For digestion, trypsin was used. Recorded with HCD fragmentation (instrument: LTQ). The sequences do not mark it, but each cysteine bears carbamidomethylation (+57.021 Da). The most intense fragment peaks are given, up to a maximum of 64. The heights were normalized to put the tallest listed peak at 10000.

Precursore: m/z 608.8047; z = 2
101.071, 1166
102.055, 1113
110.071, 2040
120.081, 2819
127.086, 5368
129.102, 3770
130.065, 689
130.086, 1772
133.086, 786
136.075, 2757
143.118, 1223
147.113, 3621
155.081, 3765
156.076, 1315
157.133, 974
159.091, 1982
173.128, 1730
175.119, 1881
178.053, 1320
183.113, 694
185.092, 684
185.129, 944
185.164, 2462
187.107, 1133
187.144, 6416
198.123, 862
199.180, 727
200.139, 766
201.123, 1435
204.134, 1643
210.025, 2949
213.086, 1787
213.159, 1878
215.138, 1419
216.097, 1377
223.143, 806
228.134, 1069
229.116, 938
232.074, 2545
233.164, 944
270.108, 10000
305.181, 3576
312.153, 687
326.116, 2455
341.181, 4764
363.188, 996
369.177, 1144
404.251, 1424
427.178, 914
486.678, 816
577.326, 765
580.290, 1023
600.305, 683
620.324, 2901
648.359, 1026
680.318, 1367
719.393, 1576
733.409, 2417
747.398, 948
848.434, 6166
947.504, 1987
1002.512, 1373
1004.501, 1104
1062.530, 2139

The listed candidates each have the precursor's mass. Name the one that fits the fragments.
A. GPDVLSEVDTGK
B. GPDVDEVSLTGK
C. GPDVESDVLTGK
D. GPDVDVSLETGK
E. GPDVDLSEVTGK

GPDVDLSEVTGK, candidate E. Matched b and y ion counts: 10 for A, 11 for B, 11 for C, 11 for D and 13 for E.

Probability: 99%
Labelled peaks: 270.108 = b3 | 848.434 = y8 | 127.086 = a2 | 341.181 = a4 | 129.102 = y1-H2O | 155.081 = b2 | 147.113 = y1 | 305.181 = y3 | 620.324 = y6 | 733.409 = y7 | 1062.530 = y10 | 947.504 = y9 | 213.086 = int. PD | 130.086 = y1-NH3 | 173.128 = int. LS-CO | 204.134 = y2 | 201.123 = int. LS | 404.251 = y4 | 369.177 = b4 | 187.107 = y2-NH3 | 102.055 = imm(E) | 580.290 = y11²⁺ | 229.116 = int. DL | 427.178 = int. PDVD | 183.113 = int. LS-H2O | 312.153 = int. PDV | 185.092 = int. PD-CO